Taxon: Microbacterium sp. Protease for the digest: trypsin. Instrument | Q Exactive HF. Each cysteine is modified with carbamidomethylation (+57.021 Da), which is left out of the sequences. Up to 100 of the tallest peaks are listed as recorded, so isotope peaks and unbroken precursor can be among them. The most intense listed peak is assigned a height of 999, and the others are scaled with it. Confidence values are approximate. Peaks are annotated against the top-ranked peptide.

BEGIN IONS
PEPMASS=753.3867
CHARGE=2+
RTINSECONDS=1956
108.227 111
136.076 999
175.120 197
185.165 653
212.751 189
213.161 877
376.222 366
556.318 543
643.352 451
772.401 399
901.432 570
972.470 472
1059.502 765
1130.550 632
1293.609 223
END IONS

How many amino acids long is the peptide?
Residue count: 14.

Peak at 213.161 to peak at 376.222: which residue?
The separation is 163.061, consistent with tyrosine (Y) at residue mass 163.063.

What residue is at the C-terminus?
Arginine, i.e. R.

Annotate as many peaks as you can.
175.120	y1 +R
556.318	y5
643.352	y6 +S
772.401	y7 +E
901.432	y8 +E
972.470	y9 +A
1059.502	y10 +S
1130.550	y11 +A
1293.609	y12 +Y
213.161	b2 +VL
376.222	b3 +Y
185.165	a2
136.076	Imm-Y

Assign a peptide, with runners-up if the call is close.
VLYASAEESPGQVR
Assignment confidence: high
Could also be: none

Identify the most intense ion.
Peak m/z 136.076 -> Imm-Y: the immonium ion of tyrosine.

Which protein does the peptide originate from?
DNA repair protein RadA (radA, A0ACD4B4P7, Microbacterium maritypicum), residues 123 to 136.

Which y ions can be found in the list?
y1, y5, y6, y7, y8, y9, y10, y11 and y12.